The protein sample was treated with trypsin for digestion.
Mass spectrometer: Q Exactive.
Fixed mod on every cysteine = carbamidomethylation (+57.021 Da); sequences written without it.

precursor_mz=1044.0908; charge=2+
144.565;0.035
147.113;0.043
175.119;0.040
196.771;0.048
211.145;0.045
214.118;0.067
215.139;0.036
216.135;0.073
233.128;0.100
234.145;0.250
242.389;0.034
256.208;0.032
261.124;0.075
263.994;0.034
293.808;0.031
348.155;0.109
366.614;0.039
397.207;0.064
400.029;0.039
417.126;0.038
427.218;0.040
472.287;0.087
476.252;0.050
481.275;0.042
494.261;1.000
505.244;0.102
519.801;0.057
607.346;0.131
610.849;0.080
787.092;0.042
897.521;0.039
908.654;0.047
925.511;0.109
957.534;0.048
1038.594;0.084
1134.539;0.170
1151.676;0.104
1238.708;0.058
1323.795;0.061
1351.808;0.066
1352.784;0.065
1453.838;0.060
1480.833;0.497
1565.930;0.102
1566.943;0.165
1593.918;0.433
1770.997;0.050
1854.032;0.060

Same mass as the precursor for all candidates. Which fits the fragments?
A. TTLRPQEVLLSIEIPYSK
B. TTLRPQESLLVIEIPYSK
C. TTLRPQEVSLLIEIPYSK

Pick A, TTLRPQEVLLSIEIPYSK. Matching b and y ions: 14 for A, 11 for B and 12 for C.

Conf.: secure, 99%
Assigned peaks: y1 (147.113); y2 (234.145); y3 (397.207); y4 (494.261); y5 (607.346); b4 (472.287); b8 (925.511); b9 (1038.594); b9 2+ (519.801); b10 (1151.676); b11 (1238.708); b13 (1480.833); b14 (1593.918); b16 (1854.032); y2-H2O (216.135); y4-H2O (476.252); b11-H2O 2+ (610.849); a14 (1565.930); int. IP (211.145); int. TL (215.139); int. PY-CO (233.128); int. PY (261.124); int. PYS (348.155); a14 iso1 (1566.943)